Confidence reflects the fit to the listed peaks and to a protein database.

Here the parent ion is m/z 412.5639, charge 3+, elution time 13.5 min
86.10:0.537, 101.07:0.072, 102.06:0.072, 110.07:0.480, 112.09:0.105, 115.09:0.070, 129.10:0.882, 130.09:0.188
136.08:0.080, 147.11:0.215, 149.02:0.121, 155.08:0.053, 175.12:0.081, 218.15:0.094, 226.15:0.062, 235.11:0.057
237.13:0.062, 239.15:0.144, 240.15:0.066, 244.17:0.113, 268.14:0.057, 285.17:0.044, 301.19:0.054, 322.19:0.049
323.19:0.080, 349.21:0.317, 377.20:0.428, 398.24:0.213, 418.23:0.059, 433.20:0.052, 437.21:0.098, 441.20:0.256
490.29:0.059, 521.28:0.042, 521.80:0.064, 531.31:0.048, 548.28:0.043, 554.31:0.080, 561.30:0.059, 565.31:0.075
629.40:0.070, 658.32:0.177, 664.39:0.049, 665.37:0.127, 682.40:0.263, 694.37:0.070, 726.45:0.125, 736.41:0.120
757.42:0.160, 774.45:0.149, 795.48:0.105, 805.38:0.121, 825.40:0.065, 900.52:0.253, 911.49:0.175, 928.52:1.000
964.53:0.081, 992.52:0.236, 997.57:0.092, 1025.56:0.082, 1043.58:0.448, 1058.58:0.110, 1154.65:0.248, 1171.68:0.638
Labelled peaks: 86.10: immonium L/I, 101.07: immonium Q, 110.07: immonium H, 112.09: immonium R-NH3, 129.10: y1-H2O, 130.09: y1-NH3, 147.11: y1, 226.15: y2-H2O, 240.15: b2-CH4SO, 244.17: y2, 301.19: y3, 377.20: b3-CH4SO, 398.24: y4, 441.20: b3, 665.37: y6-NH3, 682.40: y6, 774.45: b6-CH4SO, 795.48: y7, 928.52: b8-CH4SO, 964.53: a8, 992.52: b8
Top candidate: RM[Oxidation]HLQRPGPK [near certain]
Modified residues: oxidation on M2; Calculated mass: 1234.6717 Da; Precursor mass error: -1.5 ppm; Matched intensity: 53%; Backbone bonds with an ion: 6 of 9; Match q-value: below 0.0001; Precursor neutral mass: 1234.670 Da; Residues whose order the peaks leave open: R1-H3, Q5-R6

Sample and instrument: Sample organism: Schistosoma mansoni. Sample conditions: material: male head; time: adult, 45 days after mouse infection; sex: male. Protein digestion was performed with trypsin.